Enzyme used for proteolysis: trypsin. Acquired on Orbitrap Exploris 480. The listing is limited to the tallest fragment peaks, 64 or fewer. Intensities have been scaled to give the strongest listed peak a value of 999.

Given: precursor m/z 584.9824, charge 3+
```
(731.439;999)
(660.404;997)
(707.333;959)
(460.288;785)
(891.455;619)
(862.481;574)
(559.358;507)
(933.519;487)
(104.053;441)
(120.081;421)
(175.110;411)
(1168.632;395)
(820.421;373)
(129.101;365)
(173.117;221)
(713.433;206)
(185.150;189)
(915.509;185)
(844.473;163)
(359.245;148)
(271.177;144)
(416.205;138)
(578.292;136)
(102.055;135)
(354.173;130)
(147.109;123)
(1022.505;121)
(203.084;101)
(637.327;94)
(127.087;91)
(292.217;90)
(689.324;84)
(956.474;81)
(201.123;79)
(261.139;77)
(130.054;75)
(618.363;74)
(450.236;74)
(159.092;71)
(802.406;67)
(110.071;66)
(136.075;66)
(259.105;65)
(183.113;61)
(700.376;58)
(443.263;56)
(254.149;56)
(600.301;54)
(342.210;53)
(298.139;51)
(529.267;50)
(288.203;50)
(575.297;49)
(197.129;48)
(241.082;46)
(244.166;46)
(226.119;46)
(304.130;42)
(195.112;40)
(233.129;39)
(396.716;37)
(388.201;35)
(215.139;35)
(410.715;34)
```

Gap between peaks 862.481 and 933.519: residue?
The observed gap, 71.038, agrees with the residue mass of alanine (A), 71.037.

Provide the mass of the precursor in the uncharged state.
1751.925 Da [(m/z − 1.00728) × 3].

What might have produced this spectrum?
KYSAQEIAMATVTALR - 99%

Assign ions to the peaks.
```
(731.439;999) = y7+
(660.404;997) = y6+
(707.333;959) = b6+
(460.288;785) = y4+
(891.455;619) = b8+
(862.481;574) = y8+
(559.358;507) = y5+
(933.519;487) = y9+
(104.053;441) = Imm-M
(120.081;421) = unknown
(175.110;411) = unknown
(1168.632;395) = unknown
(820.421;373) = b7+
(129.101;365) = unknown
(173.117;221) = unknown
(713.433;206) = y7-H2O+
(185.150;189) = unknown
(915.509;185) = y9-H2O+
(844.473;163) = y8-H2O+
(359.245;148) = y3+
(271.177;144) = y2-NH3+
(416.205;138) = unknown
(578.292;136) = b5+
(102.055;135) = Imm-E
(354.173;130) = b6++
(147.109;123) = unknown
(1022.505;121) = b9+
(203.084;101) = int AM
(637.327;94) = unknown
(127.087;91) = unknown
(292.217;90) = unknown
(689.324;84) = b6-H2O+
(956.474;81) = unknown
(201.123;79) = int TV
(261.139;77) = unknown
(130.054;75) = unknown
(618.363;74) = unknown
(450.236;74) = b4+
(159.092;71) = unknown
(802.406;67) = b7-H2O+
(110.071;66) = unknown
(136.075;66) = Imm-Y
(259.105;65) = unknown
(183.113;61) = int TV-H2O
(700.376;58) = unknown
(443.263;56) = y4-NH3+
(254.149;56) = unknown
(600.301;54) = unknown
(342.210;53) = y3-NH3+
(298.139;51) = unknown
(529.267;50) = unknown
(288.203;50) = y2+
(575.297;49) = unknown
(197.129;48) = unknown
(241.082;46) = unknown
(244.166;46) = unknown
(226.119;46) = unknown
(304.130;42) = unknown
(195.112;40) = unknown
(233.129;39) = unknown
(396.716;37) = unknown
(388.201;35) = unknown
(215.139;35) = unknown
(410.715;34) = b7++
```

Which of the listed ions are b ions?
b4, b5, b6, b7, b8 and b9.